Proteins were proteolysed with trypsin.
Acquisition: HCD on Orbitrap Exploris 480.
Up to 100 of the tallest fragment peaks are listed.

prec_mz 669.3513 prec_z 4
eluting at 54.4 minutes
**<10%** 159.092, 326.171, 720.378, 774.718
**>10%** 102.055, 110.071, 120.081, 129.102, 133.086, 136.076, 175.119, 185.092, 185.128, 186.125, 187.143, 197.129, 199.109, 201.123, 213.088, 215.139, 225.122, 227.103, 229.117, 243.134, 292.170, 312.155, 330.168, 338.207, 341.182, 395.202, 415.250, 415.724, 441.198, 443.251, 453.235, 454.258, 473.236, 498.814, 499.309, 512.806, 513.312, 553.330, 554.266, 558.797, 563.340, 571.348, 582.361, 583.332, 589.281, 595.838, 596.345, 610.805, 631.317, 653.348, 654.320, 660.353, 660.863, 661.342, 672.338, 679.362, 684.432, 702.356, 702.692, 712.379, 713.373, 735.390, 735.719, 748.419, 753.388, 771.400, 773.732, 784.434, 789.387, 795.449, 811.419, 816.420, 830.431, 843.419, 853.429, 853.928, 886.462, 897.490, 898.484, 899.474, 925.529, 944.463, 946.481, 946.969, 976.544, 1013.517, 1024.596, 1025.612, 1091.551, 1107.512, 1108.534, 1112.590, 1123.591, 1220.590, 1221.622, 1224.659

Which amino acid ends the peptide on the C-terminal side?
The residue is arginine (R).

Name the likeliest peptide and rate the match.
ELLDVTLGKAEDAVLYTMEHGITR
Certainty: secure
Competing matches: n/a

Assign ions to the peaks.
102.055 = a1, 110.071 = imm. H, 136.076 = imm. Y, 175.119 = y1, 186.125 = y3-H2O^2+, 215.139 = a2, 225.122 = b2-H2O, 243.134 = b2, 292.170 = y5^2+, 338.207 = b3-H2O, 453.235 = b4-H2O, 554.266 = y9^2+, 583.332 = y5, 610.805 = y10^2+, 653.348 = b6-H2O, 660.353 = y11^2+, 702.356 = y19^3+, 702.692 = y19^3+ isotope, 712.379 = y6, 735.390 = y20^3+, 735.719 = y20^3+ isotope, 753.388 = y13^2+, 773.732 = y21^3+, 784.434 = b7, 811.419 = y22^3+, 843.419 = y7, 853.429 = y15^2+, 853.928 = y15^2+ isotope, 944.463 = y8, 1107.512 = y9, 1220.590 = y10

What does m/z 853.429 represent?
The signal at m/z 853.429 is annotated y15^2+: the last 15 residues (AEDAVLYTMEHGITR), charge 2+.

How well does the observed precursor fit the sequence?
Expected m/z 669.3494; deviation +2.9 ppm.